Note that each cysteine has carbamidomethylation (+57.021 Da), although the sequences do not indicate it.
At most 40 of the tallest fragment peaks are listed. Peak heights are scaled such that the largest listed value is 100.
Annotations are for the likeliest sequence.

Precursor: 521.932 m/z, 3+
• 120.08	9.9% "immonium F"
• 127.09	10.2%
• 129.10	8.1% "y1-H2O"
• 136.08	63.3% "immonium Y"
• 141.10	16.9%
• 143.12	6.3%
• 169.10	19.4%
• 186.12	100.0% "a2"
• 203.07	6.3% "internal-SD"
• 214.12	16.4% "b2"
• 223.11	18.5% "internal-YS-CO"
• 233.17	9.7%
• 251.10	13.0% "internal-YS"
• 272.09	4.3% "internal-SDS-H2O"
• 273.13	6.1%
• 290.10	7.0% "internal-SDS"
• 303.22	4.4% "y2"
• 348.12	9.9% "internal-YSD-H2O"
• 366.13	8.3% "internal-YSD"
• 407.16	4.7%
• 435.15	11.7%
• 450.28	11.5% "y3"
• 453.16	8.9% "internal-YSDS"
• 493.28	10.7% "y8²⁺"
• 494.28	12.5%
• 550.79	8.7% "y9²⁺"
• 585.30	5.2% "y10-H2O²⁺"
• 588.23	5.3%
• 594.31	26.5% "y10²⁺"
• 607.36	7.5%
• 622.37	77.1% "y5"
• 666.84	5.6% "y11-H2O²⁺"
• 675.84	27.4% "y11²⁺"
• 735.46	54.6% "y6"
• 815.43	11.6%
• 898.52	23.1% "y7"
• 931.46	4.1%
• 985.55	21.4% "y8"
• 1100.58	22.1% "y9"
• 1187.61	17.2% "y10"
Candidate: NVYSDSYLTAFRK - 0.99
PTMs: none
Chemical formula: C71H106N18O22
Calculated mass: 1562.7729 Da
Explained intensity: 82%
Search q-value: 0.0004
Source protein: 5-methyltetrahydrofolate:corrinoid/iron-sulfur protein co-methyltransferase (acsE, Q1PYX7)
Residues: 249-261
Species: Kuenenia stuttgartiensis
Observed mass: 1562.774 Da

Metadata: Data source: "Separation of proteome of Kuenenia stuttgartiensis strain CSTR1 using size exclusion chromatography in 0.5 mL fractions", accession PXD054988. The sample was sourced from Candidatus Kuenenia stuttgartensis. Cell extract of the anammox bacterium Kuenenia stuttgartiensis strain CSTR1 was separated by size exclusion chromatography into 0.5 mL fractions. Each fraction and the crude extract were analysed by shotgun proteomics to map protein elution profiles. Recorded for this sample: run type: fraction series; strain: CSTR1; material: cell extract; extract: size exclusion fraction F18 (0.5 mL); fraction: F18. Cleavage enzyme: trypsin. Instrument: Orbitrap Fusion; fragmentation: HCD.